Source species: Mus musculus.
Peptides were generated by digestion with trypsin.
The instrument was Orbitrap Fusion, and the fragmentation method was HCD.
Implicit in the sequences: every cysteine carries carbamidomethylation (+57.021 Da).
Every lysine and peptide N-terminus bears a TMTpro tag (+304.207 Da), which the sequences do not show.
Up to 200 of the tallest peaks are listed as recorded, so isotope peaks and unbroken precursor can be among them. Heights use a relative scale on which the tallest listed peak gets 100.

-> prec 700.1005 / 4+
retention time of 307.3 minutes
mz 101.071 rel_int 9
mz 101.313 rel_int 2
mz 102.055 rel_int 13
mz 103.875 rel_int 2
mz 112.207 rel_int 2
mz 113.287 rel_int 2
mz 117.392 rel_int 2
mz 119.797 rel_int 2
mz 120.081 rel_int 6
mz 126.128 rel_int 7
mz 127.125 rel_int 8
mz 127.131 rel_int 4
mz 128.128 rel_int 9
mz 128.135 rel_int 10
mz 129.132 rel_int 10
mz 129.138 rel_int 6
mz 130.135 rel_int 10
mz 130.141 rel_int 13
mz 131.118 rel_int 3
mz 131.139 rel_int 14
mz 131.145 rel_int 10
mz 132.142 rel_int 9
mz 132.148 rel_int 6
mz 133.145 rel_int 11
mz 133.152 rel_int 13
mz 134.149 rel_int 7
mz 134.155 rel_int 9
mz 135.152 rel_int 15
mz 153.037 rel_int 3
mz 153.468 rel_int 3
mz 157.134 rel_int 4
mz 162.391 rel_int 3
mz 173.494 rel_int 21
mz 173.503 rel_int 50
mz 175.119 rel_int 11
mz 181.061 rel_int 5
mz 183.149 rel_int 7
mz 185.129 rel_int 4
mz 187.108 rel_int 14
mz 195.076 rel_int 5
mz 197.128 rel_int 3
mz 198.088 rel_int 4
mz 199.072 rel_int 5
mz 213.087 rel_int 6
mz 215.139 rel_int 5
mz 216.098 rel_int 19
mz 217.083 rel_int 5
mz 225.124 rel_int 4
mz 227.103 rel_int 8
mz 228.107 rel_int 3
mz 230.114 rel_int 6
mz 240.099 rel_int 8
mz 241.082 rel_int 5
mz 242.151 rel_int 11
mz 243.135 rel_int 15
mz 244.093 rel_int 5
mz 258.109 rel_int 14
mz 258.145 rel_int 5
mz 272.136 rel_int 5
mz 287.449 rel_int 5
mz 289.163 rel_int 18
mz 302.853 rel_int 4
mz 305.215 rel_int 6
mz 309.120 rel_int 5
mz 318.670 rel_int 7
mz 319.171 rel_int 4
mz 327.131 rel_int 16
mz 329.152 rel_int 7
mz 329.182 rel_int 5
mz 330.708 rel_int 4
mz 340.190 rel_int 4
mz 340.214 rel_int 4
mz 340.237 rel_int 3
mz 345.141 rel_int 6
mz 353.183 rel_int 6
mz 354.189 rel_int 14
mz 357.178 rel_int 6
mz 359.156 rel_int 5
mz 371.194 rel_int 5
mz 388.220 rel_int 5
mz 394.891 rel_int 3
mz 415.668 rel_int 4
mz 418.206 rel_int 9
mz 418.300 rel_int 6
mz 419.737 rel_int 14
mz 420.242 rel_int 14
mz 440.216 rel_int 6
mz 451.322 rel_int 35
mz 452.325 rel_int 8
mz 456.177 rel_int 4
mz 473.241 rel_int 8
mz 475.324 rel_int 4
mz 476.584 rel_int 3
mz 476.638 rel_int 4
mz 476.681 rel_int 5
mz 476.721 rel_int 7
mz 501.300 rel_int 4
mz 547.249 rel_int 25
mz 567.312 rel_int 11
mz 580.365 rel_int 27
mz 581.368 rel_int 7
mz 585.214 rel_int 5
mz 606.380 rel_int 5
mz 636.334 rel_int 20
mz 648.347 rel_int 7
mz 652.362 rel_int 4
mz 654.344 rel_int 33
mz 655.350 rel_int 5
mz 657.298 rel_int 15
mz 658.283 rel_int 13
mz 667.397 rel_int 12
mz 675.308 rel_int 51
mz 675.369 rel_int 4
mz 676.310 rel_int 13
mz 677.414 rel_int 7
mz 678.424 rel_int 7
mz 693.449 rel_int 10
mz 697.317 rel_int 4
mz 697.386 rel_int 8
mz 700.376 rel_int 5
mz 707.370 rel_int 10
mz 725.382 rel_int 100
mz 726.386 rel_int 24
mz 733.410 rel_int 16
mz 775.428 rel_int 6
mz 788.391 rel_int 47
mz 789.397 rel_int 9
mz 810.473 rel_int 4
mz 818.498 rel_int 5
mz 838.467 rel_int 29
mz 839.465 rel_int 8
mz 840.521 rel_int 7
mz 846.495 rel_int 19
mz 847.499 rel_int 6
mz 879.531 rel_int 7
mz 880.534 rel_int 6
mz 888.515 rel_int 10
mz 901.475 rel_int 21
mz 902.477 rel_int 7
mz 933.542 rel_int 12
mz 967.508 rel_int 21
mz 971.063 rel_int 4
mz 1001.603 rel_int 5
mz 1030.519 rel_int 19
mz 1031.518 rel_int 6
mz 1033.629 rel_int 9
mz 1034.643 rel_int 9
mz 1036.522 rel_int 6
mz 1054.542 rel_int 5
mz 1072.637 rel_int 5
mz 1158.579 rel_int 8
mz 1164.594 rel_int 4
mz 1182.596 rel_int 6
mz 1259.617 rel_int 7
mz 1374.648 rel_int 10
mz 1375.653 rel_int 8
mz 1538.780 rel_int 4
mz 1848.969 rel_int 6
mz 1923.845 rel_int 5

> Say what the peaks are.
101.071 (immonium Q), 102.055 (immonium E), 120.081 (immonium F), 126.128 (reporter), 127.125 (reporter), 127.131 (reporter), 128.128 (reporter), 128.135 (reporter), 129.132 (reporter), 129.138 (reporter), 130.135 (reporter), 130.141 (reporter), 131.139 (reporter), 131.145 (reporter), 132.142 (reporter), 132.148 (reporter), 133.145 (reporter), 133.152 (reporter), 134.149 (reporter), 134.155 (reporter), 135.152 (reporter), 157.134 (internal AL-CO), 175.119 (y1), 185.129 (internal AL), 198.088 (internal SQ-H2O), 199.072 (internal ES-H2O), 215.139 (internal LE-CO), 216.098 (internal SQ), 217.083 (internal ES), 225.124 (internal LE-H2O), 230.114 (internal TQ), 240.099 (internal QE-H2O), 242.151 (internal QL), 243.135 (internal LE), 244.093 (internal QD), 258.109 (internal QE), 272.136 (y2-NH3), 289.163 (y2), 305.215 (tag ion), 327.131 (internal ESQ-H2O), 329.152 (y5-H2O++), 329.182 (internal SQL), 345.141 (internal ESQ), 353.183 (internal QEL-H2O), 357.178 (internal LQD), 359.156 (internal TQE), 371.194 (internal QEL), 418.206 (y3), 420.242 (b1), 547.249 (y4), 567.312 (b2), 636.334 (b3-H2O), 654.344 (b3), 655.350 (b3 13C), 657.298 (y5-H2O), 658.283 (y5-NH3), 675.308 (y5), 676.310 (y5 13C), 697.386 (a4), 707.370 (b4-H2O), 725.382 (b4), 726.386 (b4 13C), 788.391 (y6), 789.397 (y6 13C), 810.473 (a5), 838.467 (b5), 839.465 (b5 13C), 901.475 (y7), 902.477 (y7 13C), 967.508 (b6), 1030.519 (y8), 1031.518 (y8 13C), 1036.522 (b7-H2O), 1054.542 (b7), 1158.579 (y9), 1164.594 (b8-H2O), 1182.596 (b8), 1259.617 (y10), 1374.648 (y11), 1375.653 (y11 13C), 1538.780 (b11)

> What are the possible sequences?
* DFSALESQLQDTQELLQEENR, probability 99%